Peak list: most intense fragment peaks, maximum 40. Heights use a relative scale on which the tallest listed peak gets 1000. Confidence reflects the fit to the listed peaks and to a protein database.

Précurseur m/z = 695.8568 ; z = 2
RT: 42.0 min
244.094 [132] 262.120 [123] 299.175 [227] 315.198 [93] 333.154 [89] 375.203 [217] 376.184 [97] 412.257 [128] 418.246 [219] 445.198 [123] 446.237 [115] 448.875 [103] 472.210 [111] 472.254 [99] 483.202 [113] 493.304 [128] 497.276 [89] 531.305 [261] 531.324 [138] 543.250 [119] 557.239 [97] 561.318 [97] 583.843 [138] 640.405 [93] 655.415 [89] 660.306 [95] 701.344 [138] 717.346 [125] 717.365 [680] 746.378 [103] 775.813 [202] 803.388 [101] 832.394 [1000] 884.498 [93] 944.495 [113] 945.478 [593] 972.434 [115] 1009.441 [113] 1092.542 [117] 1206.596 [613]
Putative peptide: IANFIN(+0.98)GELWGR
ID confidence: very high
Modified residues: deamidation on N6; Calculated mass: 1389.7041 Da; Precursor neutral mass: 1389.699 Da; Order not fixed by the main ion series: I1-A2, G7-E8, L9-R12
Fragment ions: 531.31 y4, 717.37 y6 +GE, 832.39 y7 +N(+0.98), 945.48 y8 +I, 1092.54 y9 +F, 1206.60 y10 +N, 299.18 b3 +IAN, 446.24 b4 +F, 418.25 a4, 262.12 internal-NF, 333.15 internal-ANF, 375.20 internal-NFI, 376.18 internal-FIN(+0.98)

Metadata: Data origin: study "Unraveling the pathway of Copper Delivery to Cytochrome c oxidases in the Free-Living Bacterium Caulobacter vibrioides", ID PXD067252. The biological material was derived from Caulobacter vibrioides NA1000. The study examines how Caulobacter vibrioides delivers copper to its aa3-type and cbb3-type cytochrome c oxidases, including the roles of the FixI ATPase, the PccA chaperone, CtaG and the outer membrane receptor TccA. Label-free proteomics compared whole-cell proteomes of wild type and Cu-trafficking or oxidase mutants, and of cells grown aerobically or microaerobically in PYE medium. The sample: strain: NA1000; material: whole cells. The proteins had been digested by trypsin. MS used: timsTOF Pro.